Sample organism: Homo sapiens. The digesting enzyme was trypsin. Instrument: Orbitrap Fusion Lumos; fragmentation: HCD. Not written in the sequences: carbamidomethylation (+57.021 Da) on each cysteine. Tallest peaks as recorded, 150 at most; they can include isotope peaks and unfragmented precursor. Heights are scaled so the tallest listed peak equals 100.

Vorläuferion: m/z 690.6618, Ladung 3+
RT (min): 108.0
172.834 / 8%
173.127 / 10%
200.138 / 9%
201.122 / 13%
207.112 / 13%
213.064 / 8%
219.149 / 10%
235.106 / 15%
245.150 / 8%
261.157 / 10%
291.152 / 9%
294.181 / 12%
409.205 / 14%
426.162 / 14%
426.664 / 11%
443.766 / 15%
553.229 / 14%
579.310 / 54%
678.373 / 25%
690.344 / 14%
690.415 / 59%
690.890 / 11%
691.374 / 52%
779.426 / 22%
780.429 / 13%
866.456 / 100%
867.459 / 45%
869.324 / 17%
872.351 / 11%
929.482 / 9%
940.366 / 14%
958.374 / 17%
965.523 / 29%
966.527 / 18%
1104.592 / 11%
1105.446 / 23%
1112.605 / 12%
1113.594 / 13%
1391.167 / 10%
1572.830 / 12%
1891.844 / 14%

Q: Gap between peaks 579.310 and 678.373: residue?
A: Peak-to-peak difference 99.063; matches valine (V), residue mass 99.068.

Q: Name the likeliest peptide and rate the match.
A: YADDSFTSAFVSTVGIDFK
Posterior probability: 99%

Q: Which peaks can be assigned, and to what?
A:
mz,ion
294.181,y2 +FK
409.205,y3 +D
579.310,y5 +GI
678.373,y6 +V
779.426,y7 +T
866.456,y8 +S
965.523,y9 +V
235.106,b2 +YA
958.374,b9
1105.446,b10 +F
869.324,b8-H2O
940.366,b9-H2O
207.112,a2
173.127,internal TV-CO
201.122,internal TV
780.429,y7 M+1
867.459,y8 M+1
966.527,y9 M+1

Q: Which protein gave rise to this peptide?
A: Ras-related protein Rab-3C (RAB3C, Q96E17), residues 50 to 68.

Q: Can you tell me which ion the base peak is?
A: Peak at m/z 866.456, assigned y8: the last 8 residues (STVGIDFK), charge 1+.

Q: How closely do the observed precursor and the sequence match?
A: Calculated m/z: 690.6616; error: +0.3 ppm.

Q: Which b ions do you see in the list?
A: b2, b9 and b10.